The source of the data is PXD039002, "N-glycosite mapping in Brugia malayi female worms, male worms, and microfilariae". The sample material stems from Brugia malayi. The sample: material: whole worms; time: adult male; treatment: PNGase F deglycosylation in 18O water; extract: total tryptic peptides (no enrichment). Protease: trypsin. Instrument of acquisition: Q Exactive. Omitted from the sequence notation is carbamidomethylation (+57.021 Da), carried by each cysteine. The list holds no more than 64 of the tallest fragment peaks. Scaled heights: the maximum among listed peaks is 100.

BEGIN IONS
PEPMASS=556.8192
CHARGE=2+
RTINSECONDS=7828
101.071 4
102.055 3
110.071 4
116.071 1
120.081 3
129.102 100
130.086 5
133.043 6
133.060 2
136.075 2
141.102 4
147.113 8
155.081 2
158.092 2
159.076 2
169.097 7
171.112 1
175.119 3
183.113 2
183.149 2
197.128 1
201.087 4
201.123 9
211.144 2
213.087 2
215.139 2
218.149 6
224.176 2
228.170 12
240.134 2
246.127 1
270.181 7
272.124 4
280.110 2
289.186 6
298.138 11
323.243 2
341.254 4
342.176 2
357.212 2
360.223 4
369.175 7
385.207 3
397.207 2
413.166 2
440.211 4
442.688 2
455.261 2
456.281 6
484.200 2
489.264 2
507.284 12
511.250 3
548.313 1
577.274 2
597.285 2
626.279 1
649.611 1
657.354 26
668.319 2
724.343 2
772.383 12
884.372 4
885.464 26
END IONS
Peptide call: VKLDPAEAAAK (99%)
Molecular formula: C49H85N13O16 | Calculated mass: 1111.6237 Da | Mass error: +0.1 ppm | Bonds covered: 9 of 10
Peak identities:
102.055  Imm-E
129.102  y1-H2O
130.086  y1-NH3
147.113  y1
201.123  y2-NH3
211.144  b2-NH3
218.149  y2
228.170  b2
272.124  int AEA
289.186  y3
298.138  int PAE
323.243  b3-H2O
341.254  b3
357.212  int KLD
360.223  y4
369.175  int PAEA
397.207  int LDPA
413.166  int DPAE
440.211  int PAEAA
456.281  b4
489.264  y5
507.284  y10++
511.250  int PAEAAA
657.354  y7
772.383  y8
885.464  y9